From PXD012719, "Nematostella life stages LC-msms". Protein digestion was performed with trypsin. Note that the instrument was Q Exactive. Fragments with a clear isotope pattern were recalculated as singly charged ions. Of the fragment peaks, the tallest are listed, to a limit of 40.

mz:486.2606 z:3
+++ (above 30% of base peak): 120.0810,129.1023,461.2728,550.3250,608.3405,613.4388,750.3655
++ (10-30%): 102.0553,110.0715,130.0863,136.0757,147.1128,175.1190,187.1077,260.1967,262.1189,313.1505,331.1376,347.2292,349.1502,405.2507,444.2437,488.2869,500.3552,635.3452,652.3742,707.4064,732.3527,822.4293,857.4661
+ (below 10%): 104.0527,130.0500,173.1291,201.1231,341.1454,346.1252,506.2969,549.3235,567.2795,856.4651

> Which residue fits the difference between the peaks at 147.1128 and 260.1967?
Peak-to-peak difference 113.0839; matches leucine or isoleucine (L/I), residue mass 113.0841.

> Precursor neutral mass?
The m/z less the proton mass (1.00728), all multiplied by 3, is 1455.760 Da.

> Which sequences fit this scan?
KYLTEDVFNSLK (confidence 0.99)

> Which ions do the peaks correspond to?
imm E at 102.0553, imm F at 120.0810, y(1)-H2O at 129.1023, y(1)-NH3 at 130.0863, imm Y at 136.0757, y(1) at 147.1128, internal SL-CO at 173.1291, internal SL at 201.1231, y(2) at 260.1967, internal FN at 262.1189, internal FNS-H2O at 331.1376, internal TED at 346.1252, y(3) at 347.2292, internal FNS at 349.1502, b(3) at 405.2507, y(4)-NH3 at 444.2437, y(4) at 461.2728, b(4)-H2O at 488.2869, b(4) at 506.2969, y(5) at 608.3405, b(5) at 635.3452, y(6) at 707.4064, b(6)-H2O at 732.3527, b(6) at 750.3655, y(7) at 822.4293

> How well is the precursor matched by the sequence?
The deviation from the calculated m/z of 486.2609 is -0.7 ppm.

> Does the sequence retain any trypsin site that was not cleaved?
1 in total, after K1.

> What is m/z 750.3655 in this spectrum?
m/z 750.3655 is labelled b(6), which refers to the first 6 residues (KYLTED), charge 1+.

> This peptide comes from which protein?
Three-domain arginine kinase (I0FXI8), residues 753 to 764; number of other genes with the same peptide: 1.